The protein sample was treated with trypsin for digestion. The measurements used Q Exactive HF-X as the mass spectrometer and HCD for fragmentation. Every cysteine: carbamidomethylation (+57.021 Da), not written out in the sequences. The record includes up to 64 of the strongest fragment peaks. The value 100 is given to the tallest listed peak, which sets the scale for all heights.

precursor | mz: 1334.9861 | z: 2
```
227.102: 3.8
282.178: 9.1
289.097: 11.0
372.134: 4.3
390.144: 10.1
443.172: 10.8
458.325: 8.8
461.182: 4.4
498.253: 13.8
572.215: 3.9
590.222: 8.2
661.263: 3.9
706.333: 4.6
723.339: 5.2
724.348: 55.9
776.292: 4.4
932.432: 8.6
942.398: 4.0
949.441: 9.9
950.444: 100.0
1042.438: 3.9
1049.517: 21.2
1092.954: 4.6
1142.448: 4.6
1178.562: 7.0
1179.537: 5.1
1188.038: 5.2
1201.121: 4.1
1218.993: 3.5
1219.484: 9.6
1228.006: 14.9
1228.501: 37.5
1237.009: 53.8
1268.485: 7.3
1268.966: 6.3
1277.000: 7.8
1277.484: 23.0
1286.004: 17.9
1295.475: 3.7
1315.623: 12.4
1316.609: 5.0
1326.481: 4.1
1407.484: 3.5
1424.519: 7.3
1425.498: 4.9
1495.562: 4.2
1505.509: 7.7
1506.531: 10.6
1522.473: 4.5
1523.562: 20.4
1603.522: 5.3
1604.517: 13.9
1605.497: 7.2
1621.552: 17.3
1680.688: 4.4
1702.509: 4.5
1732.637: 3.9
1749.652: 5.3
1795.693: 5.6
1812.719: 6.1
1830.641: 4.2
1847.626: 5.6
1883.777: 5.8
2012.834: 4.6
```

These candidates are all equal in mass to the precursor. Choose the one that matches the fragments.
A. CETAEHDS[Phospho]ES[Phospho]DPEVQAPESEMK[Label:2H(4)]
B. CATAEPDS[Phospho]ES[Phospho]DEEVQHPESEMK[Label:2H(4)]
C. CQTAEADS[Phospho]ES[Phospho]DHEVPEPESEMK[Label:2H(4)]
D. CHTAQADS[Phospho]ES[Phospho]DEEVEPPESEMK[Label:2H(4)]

Final answer: C, CQTAEADS[Phospho]ES[Phospho]DHEVPEPESEMK[Label:2H(4)].

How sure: 0.99
Fragment matches: 227.102 int(PE), 282.178 y2, 289.097 b2, 372.134 b3-H2O, 390.144 b3, 443.172 b4-H2O, 461.182 b4, 498.253 y4, 572.215 b5-H2O, 590.222 b5, 661.263 b6, 706.333 y6-H2O, 724.348 y6, 776.292 b7, 932.432 y8-H2O, 950.444 y8, 1049.517 y9, 1178.562 y10, 1286.004 precursor-H3PO4 2+, 1315.623 y11, 1326.481 precursor-NH3 2+, 1522.473 b13-H3PO4, 1621.552 b14-H3PO4, 1702.509 b14-NH3, 1795.693 y15-H3PO4, 1847.626 b16-H3PO4